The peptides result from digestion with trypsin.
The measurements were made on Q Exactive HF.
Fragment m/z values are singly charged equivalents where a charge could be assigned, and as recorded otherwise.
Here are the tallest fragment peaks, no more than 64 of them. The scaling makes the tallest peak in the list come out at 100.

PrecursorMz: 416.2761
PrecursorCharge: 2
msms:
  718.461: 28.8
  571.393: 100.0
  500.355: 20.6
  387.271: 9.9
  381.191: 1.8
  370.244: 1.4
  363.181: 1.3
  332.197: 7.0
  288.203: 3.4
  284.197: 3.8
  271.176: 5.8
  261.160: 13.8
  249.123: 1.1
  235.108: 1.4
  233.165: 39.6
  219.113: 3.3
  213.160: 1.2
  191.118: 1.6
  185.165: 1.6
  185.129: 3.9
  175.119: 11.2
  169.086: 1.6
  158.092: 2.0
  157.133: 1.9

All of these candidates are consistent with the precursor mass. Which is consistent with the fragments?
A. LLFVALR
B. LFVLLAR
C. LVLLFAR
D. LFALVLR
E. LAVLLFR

Option D.

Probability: 99%
Peak identities:
157.133 internal-AL-CO
158.092 y1-NH3
175.119 y1
185.129 internal-AL
185.165 internal-LV-CO
191.118 internal-FA-CO
213.160 internal-LV
219.113 internal-FA
233.165 a2
261.160 b2
271.176 y2-NH3
284.197 internal-ALV
288.203 y2
332.197 b3
370.244 y3-NH3
387.271 y3
500.355 y4
571.393 y5
718.461 y6